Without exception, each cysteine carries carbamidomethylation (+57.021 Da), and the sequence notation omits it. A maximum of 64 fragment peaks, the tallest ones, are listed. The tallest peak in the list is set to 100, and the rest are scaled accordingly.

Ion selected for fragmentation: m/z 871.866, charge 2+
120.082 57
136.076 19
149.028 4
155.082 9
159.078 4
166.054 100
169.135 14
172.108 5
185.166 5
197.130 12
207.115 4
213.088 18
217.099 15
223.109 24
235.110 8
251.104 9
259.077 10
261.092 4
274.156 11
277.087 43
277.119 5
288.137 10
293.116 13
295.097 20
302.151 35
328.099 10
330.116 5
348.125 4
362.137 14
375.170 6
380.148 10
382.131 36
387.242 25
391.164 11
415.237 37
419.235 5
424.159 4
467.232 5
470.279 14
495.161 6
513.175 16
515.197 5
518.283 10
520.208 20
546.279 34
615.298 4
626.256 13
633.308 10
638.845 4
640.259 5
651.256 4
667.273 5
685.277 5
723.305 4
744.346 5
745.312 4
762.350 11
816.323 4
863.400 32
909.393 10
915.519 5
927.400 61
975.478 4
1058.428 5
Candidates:
1. FSASYEMPGFLMSEM[+15.9949] (near certain)
Mods: oxidation on M15
Elemental formula: C77H111N15O25S3
Theoretical neutral mass: 1741.7038 Da
Explained intensity: 74%
Cleavages seen: 8 of 14
Order not shown by the fragments: F1-S2, A3-E6, P8-F10
Peak annotations: 166.054 [y1], 927.400 [y8], 120.082 [imm(F)], 277.087 [y2-H2O], 415.237 [PGFL internal], 382.131 [y3], 302.151 [PGF internal], 546.279 [PGFLM internal], 863.400 [y8-CH4SO], 223.109 [SY-CO internal], 295.097 [y2], 136.076 [imm(Y)], 513.175 [y4], 217.099 [b2-H2O], 362.137 [SYE-H2O internal], 293.116 [YE internal], 626.256 [y5], 288.137 [b3-H2O], 909.393 [y8-H2O], 633.308 [PGFLMS internal], 380.148 [SYE internal], 155.082 [PG internal], 251.104 [SY internal], 235.110 [b2], 375.170 [b4-H2O], 495.161 [y4-H2O], 330.116 [MSE-H2O internal], 685.277 [b6], 667.273 [b6-H2O], 1058.428 [y9], 424.159 [YEM internal], 261.092 [EM internal], 159.078 [SA internal], 816.323 [b7], 348.125 [MSE internal], 207.115 [a2]

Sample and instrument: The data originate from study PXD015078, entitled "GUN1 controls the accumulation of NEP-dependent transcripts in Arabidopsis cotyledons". The sample was prepared from Arabidopsis thaliana. Recorded for this sample: strain: Col-0; genotype: wild type; material: seedlings (cotyledons); treatment: lincomycin; time: 6 days after sowing; extract: soluble protein fraction. Proteins were cut into peptides with trypsin. What were the spectra measured on? Q Exactive.